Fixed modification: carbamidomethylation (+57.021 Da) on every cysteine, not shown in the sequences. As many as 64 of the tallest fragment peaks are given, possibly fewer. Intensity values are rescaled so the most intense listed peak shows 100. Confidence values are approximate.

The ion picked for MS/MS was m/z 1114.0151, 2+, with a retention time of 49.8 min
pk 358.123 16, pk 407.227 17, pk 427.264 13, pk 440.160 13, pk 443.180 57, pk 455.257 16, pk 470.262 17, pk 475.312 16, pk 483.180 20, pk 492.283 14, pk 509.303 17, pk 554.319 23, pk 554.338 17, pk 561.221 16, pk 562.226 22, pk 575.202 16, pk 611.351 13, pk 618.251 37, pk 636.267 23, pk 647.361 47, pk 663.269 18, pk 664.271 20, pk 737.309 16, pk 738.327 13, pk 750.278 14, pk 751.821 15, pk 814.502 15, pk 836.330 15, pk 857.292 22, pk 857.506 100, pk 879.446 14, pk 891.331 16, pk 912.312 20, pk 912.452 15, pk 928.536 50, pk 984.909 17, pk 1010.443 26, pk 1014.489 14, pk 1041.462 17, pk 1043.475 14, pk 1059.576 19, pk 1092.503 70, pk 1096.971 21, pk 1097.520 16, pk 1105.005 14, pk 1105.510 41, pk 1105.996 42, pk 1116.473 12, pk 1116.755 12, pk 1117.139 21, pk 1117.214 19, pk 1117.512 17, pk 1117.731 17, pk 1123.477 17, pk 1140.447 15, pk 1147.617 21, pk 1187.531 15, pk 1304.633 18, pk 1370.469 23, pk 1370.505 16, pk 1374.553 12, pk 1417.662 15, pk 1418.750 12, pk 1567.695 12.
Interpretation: AANDAGYFNDEMAPIEVKTK(+43.01) (confidence 35%)
Fragment assignments: 647.361 [y5], 857.506 [y7], 928.536 [y8], 1059.576 [y9], 1417.662 [y12], 443.180 [b5], 663.269 [b7], 1370.505 [b13], 483.180 [b6-NH3], 1010.443 [b19-H2O++], 1105.005 [parent-H2O++], 1105.510 [parent-NH3++]

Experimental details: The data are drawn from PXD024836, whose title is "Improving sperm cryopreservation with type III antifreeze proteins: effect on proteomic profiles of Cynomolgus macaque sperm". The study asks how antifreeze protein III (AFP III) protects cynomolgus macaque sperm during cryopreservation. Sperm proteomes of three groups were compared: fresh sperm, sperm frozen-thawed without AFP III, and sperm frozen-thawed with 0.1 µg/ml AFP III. Sample details: organism: Macaca fascicularis; material: sperm. Cleavage enzyme: trypsin. MS/MS acquired on timsTOF Pro.